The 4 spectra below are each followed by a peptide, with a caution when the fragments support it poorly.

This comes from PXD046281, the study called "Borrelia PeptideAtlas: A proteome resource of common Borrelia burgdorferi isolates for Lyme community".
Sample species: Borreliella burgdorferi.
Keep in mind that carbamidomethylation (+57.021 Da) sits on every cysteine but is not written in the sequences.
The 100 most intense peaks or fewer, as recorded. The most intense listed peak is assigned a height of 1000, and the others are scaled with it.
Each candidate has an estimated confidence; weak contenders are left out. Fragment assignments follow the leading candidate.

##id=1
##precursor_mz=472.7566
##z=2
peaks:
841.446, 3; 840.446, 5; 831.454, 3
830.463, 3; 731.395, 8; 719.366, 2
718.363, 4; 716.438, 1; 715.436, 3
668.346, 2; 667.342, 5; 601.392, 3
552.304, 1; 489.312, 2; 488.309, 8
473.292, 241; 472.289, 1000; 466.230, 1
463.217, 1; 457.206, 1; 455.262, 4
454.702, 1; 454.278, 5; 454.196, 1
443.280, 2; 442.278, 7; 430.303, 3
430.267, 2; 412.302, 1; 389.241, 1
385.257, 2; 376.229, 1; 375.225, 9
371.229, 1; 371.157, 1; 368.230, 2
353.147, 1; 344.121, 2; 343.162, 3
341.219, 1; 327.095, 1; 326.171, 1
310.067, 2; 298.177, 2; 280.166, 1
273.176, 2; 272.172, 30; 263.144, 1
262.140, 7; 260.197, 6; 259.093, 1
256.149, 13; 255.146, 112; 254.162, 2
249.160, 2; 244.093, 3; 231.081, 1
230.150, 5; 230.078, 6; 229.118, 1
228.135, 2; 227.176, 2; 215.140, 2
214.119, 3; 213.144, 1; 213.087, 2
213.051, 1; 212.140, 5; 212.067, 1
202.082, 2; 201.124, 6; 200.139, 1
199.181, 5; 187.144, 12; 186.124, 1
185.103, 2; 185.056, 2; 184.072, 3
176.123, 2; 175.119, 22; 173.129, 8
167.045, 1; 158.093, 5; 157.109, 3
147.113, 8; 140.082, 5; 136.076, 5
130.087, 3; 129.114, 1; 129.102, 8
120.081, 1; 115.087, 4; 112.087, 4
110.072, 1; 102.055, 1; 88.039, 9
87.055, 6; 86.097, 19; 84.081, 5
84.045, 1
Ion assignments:
147.113,y1+ +K
260.197,y2+ +I
375.225,y3+ +N(+0.98)
488.309,y4+ +I
601.392,y5+ +L
715.436,y6+ +N
830.463,y7+ +D
230.078,b2+ +ND
344.121,b3+ +N
457.206,b4+ +L
129.102,y1-H2O+
130.087,y1-NH3+
212.067,b2-H2O+
213.051,b2-NH3+
327.095,b3-NH3+
87.055,a1+
202.082,a2+
84.081,imm K-NH3
86.097,imm L/I
88.039,imm D
231.081,b2+ 13C
376.229,y3+ 13C
489.312,y4+ 13C
716.438,y6+ 13C
831.454,y7+ 13C
Sequence: NDNLIN(+0.98)IK
Assignment confidence: very high
PTMs: deamidation on N6; Calculated monoisotopic mass: 943.4975 Da; Precursor error: +1.3 ppm; Bond coverage: 7 of 7

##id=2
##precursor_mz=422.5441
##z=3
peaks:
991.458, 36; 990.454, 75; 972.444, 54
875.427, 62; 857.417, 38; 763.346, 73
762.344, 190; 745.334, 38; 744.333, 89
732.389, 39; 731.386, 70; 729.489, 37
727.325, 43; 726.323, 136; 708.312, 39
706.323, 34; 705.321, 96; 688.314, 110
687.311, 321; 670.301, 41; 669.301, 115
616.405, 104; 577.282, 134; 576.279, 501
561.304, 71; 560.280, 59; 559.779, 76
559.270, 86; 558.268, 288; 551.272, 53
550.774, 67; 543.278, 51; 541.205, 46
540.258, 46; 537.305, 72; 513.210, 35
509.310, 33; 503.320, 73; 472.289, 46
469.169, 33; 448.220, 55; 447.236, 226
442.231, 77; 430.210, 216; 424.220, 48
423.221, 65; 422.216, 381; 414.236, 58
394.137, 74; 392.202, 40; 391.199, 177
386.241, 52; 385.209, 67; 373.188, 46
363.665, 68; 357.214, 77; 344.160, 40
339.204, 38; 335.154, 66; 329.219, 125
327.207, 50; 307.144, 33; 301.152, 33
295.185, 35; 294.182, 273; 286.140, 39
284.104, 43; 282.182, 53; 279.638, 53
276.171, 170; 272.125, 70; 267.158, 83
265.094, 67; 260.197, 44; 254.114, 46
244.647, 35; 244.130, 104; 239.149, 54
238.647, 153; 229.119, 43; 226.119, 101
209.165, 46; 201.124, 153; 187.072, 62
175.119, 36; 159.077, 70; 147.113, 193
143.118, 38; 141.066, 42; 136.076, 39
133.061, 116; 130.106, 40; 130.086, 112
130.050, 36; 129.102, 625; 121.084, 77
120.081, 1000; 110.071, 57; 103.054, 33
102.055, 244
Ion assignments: no ion series assigned
Sequence: no confident match

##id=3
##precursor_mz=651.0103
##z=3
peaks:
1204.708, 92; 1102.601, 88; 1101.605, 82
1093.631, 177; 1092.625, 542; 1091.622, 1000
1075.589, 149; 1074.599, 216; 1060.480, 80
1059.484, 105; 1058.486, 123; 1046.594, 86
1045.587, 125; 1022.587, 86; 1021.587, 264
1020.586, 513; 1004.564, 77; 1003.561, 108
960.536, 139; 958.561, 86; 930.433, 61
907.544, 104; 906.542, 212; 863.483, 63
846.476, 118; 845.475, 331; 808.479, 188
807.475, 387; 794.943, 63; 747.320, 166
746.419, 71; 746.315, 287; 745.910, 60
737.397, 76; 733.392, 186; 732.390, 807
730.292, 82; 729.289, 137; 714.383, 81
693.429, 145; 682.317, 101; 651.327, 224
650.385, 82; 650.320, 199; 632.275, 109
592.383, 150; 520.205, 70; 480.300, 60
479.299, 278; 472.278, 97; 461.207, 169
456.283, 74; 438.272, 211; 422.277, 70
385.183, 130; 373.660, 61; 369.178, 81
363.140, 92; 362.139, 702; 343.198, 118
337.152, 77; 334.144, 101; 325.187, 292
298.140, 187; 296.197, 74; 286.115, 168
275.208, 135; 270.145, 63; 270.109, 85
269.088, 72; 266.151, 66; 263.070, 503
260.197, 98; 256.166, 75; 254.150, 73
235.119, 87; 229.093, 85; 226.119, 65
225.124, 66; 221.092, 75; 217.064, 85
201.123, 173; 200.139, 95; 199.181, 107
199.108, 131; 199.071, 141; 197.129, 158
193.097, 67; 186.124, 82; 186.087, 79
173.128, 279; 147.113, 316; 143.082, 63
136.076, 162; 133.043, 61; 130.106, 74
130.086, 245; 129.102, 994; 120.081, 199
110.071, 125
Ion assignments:
147.113,y1+ +K
275.208,y2+ +K
422.277,y3+ +F
479.299,y4+ +G
592.383,y5+ +I
693.429,y6+ +T
807.475,y7+ +N
906.542,y8+ +V
1020.586,y9+ +N
1091.622,y10+ +A
1204.708,y11+ +I
794.943,y15++
263.070,b2+ +M(+15.99)D
362.139,b3+ +V
461.207,b4+ +V
632.275,b6+ +GN
746.315,b7+ +N
930.433,b9+ +IA
129.102,y1-H2O+
130.086,y1-NH3+
1003.561,y9-NH3+
1074.599,y10-NH3+
199.071,b2-CH4SO+
298.140,b3-CH4SO+
682.317,b7-CH4SO+
729.289,b7-NH3+
334.144,a3+
186.087,int AN
229.093,int NN
256.166,int VVG
286.115,int GNN
385.183,int VGNN
120.081,imm F
130.106,y1-H2O+ 13C
363.140,b3+ 13C
480.300,y4+ 13C
730.292,b7-NH3+ 13C
747.320,b7+ 13C
808.479,y7+ 13C
907.544,y8+ 13C
1004.564,y9-NH3+ 13C
1021.587,y9+ 13C
1022.587,y9+ 13C2
1075.589,y10-NH3+ 13C
1092.625,y10+ 13C
1093.631,y10+ 13C2
Sequence: M(+15.99)DVVGNNIANVNTIGFKK isolated at M+1
Assignment confidence: very high
PTMs: oxidation on M1; Calculated monoisotopic mass: 1949.0040 Da; Bond coverage: 15 of 17

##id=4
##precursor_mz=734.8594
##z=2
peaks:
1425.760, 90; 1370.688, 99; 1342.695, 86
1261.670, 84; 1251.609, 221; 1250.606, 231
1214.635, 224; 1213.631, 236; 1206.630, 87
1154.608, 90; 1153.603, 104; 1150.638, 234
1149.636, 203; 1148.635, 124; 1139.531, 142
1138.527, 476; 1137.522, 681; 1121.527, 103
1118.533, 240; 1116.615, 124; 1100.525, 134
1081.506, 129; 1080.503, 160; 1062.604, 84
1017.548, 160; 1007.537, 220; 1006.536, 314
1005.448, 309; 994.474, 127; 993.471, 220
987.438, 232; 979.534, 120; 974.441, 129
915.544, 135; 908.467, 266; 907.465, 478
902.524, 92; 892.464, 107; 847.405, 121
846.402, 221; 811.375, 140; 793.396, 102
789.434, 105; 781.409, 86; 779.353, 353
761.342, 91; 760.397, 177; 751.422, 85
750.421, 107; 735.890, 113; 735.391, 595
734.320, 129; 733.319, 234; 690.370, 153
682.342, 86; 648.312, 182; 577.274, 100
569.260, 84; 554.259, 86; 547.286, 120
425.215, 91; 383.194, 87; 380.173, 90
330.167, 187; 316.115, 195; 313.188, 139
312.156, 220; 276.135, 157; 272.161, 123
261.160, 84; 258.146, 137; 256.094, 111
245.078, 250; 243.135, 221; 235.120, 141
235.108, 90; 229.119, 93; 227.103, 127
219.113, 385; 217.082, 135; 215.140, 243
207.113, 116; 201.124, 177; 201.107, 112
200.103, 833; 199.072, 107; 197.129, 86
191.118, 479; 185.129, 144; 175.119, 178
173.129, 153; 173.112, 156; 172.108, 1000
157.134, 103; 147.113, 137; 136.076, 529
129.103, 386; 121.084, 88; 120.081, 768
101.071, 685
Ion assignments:
175.119,y1+ +R
547.286,y5+
760.397,y7+ +NV
907.465,y8+ +F
1006.536,y9+ +V
1153.603,y10+ +F
245.078,b2+ +N(+0.98)E
316.115,b3+ +A
1206.630,y11-H2O+
217.082,a2+
120.081,imm F
121.084,imm F 13C
908.467,y8+ 13C
1007.537,y9+ 13C
1154.608,y10+ 13C
Sequence: N(+0.98)EAFVFNVGDTVR
Assignment confidence: very high
PTMs: deamidation on N1; Calculated monoisotopic mass: 1467.6994 Da; Precursor error: +3.3 ppm; Bond coverage: 7 of 12